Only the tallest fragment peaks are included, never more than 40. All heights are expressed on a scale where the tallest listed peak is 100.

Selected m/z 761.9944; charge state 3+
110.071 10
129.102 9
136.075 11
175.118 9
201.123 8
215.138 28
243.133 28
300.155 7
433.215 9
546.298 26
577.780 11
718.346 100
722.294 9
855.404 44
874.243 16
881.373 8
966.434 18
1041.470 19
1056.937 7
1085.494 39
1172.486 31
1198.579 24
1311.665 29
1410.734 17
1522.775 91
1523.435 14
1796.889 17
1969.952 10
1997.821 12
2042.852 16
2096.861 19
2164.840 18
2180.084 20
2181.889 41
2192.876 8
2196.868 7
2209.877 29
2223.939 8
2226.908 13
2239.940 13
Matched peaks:
718.346 → y7
855.404 → y8
1085.494 → y10
1311.665 → y12
215.138 → a2
243.133 → b2
546.298 → y5
1198.579 → y11
966.434 → y9-H2O
1410.734 → y13
874.243 → b7
136.075 → imm. Y
110.071 → imm. H
175.118 → y1
433.215 → y4
300.155 → b3
Peptide call: IEGYDDQVLITEHGDLGNSR plus an iron(III) ion in place of three protons (+52.911 Da), site not determined [0.90]
Source protein: F-actin-capping protein subunit alpha-1 (Capza1, P47753) | Position in protein: 67-86 | Species: Mus musculus | Measured neutral mass: 2282.961 Da

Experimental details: Sampled organism(s): Mus musculus. The sample: material: CD4+ effector T cells; extract: Strep-Tactin affinity purification of PD-1 complexes. The digestion used trypsin. MS/MS acquired on Orbitrap Fusion Lumos. The peak lists were processed by MaxQuant, which moves fragments of known charge to their 1+ m/z.